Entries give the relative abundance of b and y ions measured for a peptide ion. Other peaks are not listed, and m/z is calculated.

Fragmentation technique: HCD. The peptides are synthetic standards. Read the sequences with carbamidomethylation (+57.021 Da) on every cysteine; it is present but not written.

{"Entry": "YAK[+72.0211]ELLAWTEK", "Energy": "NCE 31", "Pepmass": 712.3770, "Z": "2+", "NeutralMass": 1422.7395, "peaks": [[147.113, 100, "y1"], [235.108, 27, "b2"], [276.155, 16, "y2"], [374.205, 2, "y6++"], [377.203, 34, "y3"], [435.224, 60, "b3"], [524.279, 5, "b8++"], [563.282, 35, "y4"], [595.327, 17, "y9++"], [634.320, 44, "y5"], [677.350, 13, "b5"], [747.404, 33, "y6"], [790.435, 3, "b6"], [860.488, 61, "y7"], [861.472, 21, "b7"], [989.530, 57, "y8"], [1189.646, 18, "y9"], [1260.683, 2, "y10"]]}

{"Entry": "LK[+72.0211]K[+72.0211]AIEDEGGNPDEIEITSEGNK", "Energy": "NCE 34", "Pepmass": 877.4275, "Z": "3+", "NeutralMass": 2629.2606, "peaks": [[147.113, 43, "y1"], [159.592, 5, "y3++"], [314.207, 20, "b2"], [318.177, 10, "y3"], [414.247, 18, "b6++"], [447.220, 8, "y4"], [514.324, 13, "b3"], [534.252, 8, "y5"], [585.361, 18, "b4"], [635.299, 29, "y6"], [666.320, 13, "y12++"], [698.445, 9, "b5"], [748.384, 19, "y7"], [877.426, 100, "y8"], [877.428, 100, "b15++"], [990.510, 10, "y9"], [1331.633, 18, "y12"]]}

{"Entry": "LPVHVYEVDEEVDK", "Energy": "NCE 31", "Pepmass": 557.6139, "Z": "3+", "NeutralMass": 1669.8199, "peaks": [[147.113, 82, "y1"], [211.144, 7, "b2"], [224.139, 3, "b4++"], [262.140, 43, "y2"], [310.150, 6, "y5++"], [361.208, 23, "y3"], [367.664, 3, "y6++"], [417.198, 9, "y7++"], [419.727, 9, "b7++"], [447.271, 12, "b4"], [490.251, 20, "y4"], [526.774, 11, "b9++"], [546.340, 8, "b5"], [563.251, 18, "y9++"], [619.293, 11, "y5"], [681.315, 29, "y11++"], [705.351, 18, "b12++"], [709.403, 6, "b6"], [730.849, 7, "y12++"], [734.320, 100, "y6"], [779.375, 36, "y13++"], [833.389, 18, "y7"], [838.446, 26, "b7"], [937.514, 4, "b8"], [962.431, 20, "y8"], [1125.495, 17, "y9"], [1224.563, 16, "y10"], [1310.626, 4, "b11"]]}

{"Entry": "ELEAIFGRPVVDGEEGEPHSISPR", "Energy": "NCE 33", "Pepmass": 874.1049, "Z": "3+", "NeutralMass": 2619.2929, "peaks": [[175.119, 16, "y1"], [243.134, 32, "b2"], [272.172, 11, "y2"], [348.693, 18, "y6++"], [359.204, 21, "y3"], [372.177, 20, "b3"], [397.219, 55, "y7++"], [443.214, 20, "b4"], [472.288, 11, "y4"], [490.251, 7, "y9++"], [554.773, 6, "y10++"], [556.298, 5, "b5"], [559.320, 40, "y5"], [647.805, 6, "y12++"], [696.379, 14, "y6"], [705.318, 3, "y13++"], [760.388, 7, "b7"], [793.432, 100, "y7"], [852.913, 12, "y16++"], [916.489, 9, "b8"], [922.474, 6, "y8"], [959.474, 34, "y18++"], [979.496, 29, "y9"], [1033.009, 86, "y19++"], [1089.551, 47, "y20++"], [1108.538, 15, "y10"], [1112.610, 8, "b10"], [1125.069, 49, "y21++"], [1175.072, 4, "b22++"], [1189.590, 62, "y22++"], [1211.678, 6, "b11"], [1237.581, 4, "y11"], [1246.132, 3, "y23++"], [1294.602, 35, "y12"], [1326.705, 19, "b12"], [1409.629, 10, "y13"], [1508.698, 4, "y14"], [1512.769, 5, "b14"], [1641.812, 5, "b15"], [1698.833, 4, "b16"], [1704.819, 7, "y16"], [1827.876, 16, "b17"]]}

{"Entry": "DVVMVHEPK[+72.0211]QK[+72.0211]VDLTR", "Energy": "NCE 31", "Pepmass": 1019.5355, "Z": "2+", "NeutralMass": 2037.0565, "peaks": [[175.119, 22, "y1"], [215.103, 27, "b2"], [276.167, 15, "y2"], [314.171, 73, "b3"], [389.251, 30, "y3"], [445.212, 53, "b4"], [504.278, 7, "y4"], [544.280, 31, "b5"], [566.322, 2, "y8++"], [603.346, 4, "y5"], [614.848, 6, "y9++"], [681.339, 39, "b6"], [718.366, 6, "b11++"], [747.899, 63, "y11++"], [797.433, 31, "y12++"], [803.462, 3, "y6"], [810.381, 49, "b7"], [825.414, 1, "b13++"], [862.954, 16, "y13++"], [907.434, 1, "b8"], [912.488, 10, "y14++"], [931.521, 5, "y7"], [932.480, 2, "b15++"], [962.022, 1, "y15++"], [1107.550, 3, "b9"], [1131.637, 7, "y8"], [1228.690, 100, "y9"], [1357.732, 38, "y10"], [1435.725, 4, "b11"], [1494.791, 49, "y11"], [1534.793, 4, "b12"], [1593.859, 9, "y12"], [1649.820, 6, "b13"], [1724.900, 1, "y13"], [1762.904, 3, "b14"]]}

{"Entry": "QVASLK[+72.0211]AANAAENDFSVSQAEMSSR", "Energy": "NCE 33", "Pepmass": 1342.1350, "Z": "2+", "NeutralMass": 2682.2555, "peaks": [[175.119, 26, "y1"], [228.134, 25, "b2"], [262.151, 12, "y2"], [299.171, 31, "b3"], [349.183, 36, "y3"], [386.203, 24, "b4"], [480.223, 53, "y4"], [499.287, 26, "b5"], [609.266, 49, "y5"], [680.303, 50, "y6"], [699.404, 11, "b6"], [808.362, 21, "y7"], [895.394, 100, "y8"], [994.462, 25, "y9"], [1081.494, 50, "y10"], [1228.563, 93, "y11"], [1228.572, 93, "y23++"], [1343.590, 23, "y12"], [1457.633, 37, "y13"], [1586.675, 27, "y14"], [1657.712, 55, "y15"], [1728.749, 41, "y16"], [1842.792, 39, "y17"], [1913.829, 32, "y18"], [1984.866, 35, "y19"]]}

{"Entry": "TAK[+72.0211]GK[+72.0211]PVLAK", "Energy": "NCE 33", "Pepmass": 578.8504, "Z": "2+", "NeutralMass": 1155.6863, "peaks": [[147.113, 29, "y1"], [173.092, 27, "b2"], [218.150, 20, "y2"], [331.234, 19, "y3"], [373.208, 26, "b3"], [430.230, 5, "b4"], [492.808, 48, "y8++"], [527.355, 67, "y5"], [528.327, 4, "y9++"], [630.346, 6, "b5"], [727.471, 12, "y6"], [784.493, 100, "y7"], [826.467, 3, "b7"], [984.609, 42, "y8"], [1055.646, 3, "y9"]]}

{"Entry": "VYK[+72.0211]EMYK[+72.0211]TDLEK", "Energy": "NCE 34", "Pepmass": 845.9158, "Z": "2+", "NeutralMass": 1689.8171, "peaks": [[147.113, 82, "y1"], [263.139, 27, "b2"], [276.155, 20, "y2"], [389.239, 28, "y3"], [463.255, 67, "b3"], [504.266, 39, "y4"], [592.298, 15, "b4"], [605.314, 74, "y5"], [651.800, 5, "b9++"], [714.850, 6, "y10++"], [723.338, 5, "b5"], [796.382, 5, "y11++"], [805.430, 56, "y6"], [968.494, 70, "y7"], [1099.534, 89, "y8"], [1228.577, 100, "y9"], [1428.693, 43, "y10"], [1591.756, 3, "y11"]]}

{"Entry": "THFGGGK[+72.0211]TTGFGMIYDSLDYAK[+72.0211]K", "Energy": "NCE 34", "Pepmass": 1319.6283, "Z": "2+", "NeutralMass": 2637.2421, "peaks": [[147.113, 22, "y1"], [239.114, 100, "b2"], [347.229, 69, "y2"], [386.182, 38, "b3"], [418.266, 35, "y3"], [581.329, 40, "y4"], [676.309, 14, "b13++"], [696.356, 18, "y5"], [757.363, 26, "b7"], [840.403, 10, "y14++"], [858.410, 14, "b8"], [896.472, 30, "y7"], [959.458, 14, "b9"], [1011.499, 14, "y8"], [1016.480, 16, "b10"], [1163.548, 11, "b11"], [1174.563, 15, "y9"], [1220.569, 16, "b12"], [1351.610, 21, "b13"], [1464.694, 21, "b14"]]}

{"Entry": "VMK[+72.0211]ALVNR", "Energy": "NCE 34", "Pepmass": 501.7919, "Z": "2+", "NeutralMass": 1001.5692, "peaks": [[175.119, 15, "y1"], [231.116, 7, "b2"], [289.162, 9, "y2"], [386.737, 9, "y6++"], [388.230, 18, "y3"], [431.232, 12, "b3"], [452.258, 7, "y7++"], [501.314, 35, "y4"], [502.269, 3, "b4"], [572.352, 100, "y5"], [615.353, 1, "b5"], [714.422, 1, "b6"], [772.468, 95, "y6"], [903.508, 21, "y7"]]}

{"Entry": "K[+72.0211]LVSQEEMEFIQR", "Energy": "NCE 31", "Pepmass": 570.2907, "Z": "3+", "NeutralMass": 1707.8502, "peaks": [[175.119, 66, "y1"], [208.634, 2, "y3++"], [303.178, 44, "y2"], [314.207, 24, "b2"], [379.208, 12, "b6++"], [413.276, 37, "b3"], [416.262, 36, "y3"], [443.729, 1, "b7++"], [500.308, 12, "b4"], [563.330, 93, "y4"], [628.366, 36, "b5"], [692.373, 100, "y5"], [703.847, 4, "b11++"], [767.877, 13, "b12++"], [823.413, 52, "y6"], [886.452, 16, "b7"], [952.456, 31, "y7"], [1017.492, 6, "b8"], [1081.498, 9, "y8"]]}

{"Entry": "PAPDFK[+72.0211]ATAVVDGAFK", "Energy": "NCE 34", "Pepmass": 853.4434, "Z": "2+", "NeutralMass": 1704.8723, "peaks": [[147.113, 49, "y1"], [169.097, 46, "b2"], [294.181, 27, "y2"], [365.218, 9, "y3"], [422.240, 72, "y4"], [537.267, 32, "y5"], [636.335, 31, "y6"], [671.338, 9, "b13++"], [735.404, 29, "y7"], [769.398, 39, "y14++"], [804.917, 15, "y15++"], [806.441, 21, "y8"], [907.488, 67, "y9"], [971.483, 9, "b9"], [978.525, 100, "y10"], [1178.642, 42, "y11"], [1325.710, 26, "y12"], [1440.737, 20, "y13"], [1537.790, 21, "y14"]]}

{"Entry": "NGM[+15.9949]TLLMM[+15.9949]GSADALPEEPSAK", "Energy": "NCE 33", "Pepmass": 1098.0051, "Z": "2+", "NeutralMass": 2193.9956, "peaks": [[147.113, 3, "y1"], [172.072, 2, "b2"], [218.150, 5, "y2"], [305.182, 4, "y3"], [319.107, 10, "b3"], [402.235, 57, "y4"], [420.155, 6, "b4"], [531.277, 12, "y5"], [533.239, 4, "b5"], [646.323, 3, "b6"], [660.320, 3, "y6"], [757.373, 100, "y7"], [777.363, 2, "b7"], [870.457, 11, "y8"], [924.399, 1, "b8"], [941.494, 10, "y9"], [1056.521, 6, "y10"], [1127.558, 5, "y11"], [1214.590, 5, "y12"], [1271.611, 15, "y13"], [1325.553, 1, "b13"], [1418.647, 10, "y14"], [1438.637, 1, "b14"], [1549.687, 7, "y15"], [1662.771, 4, "y16"], [1775.855, 1, "y17"]]}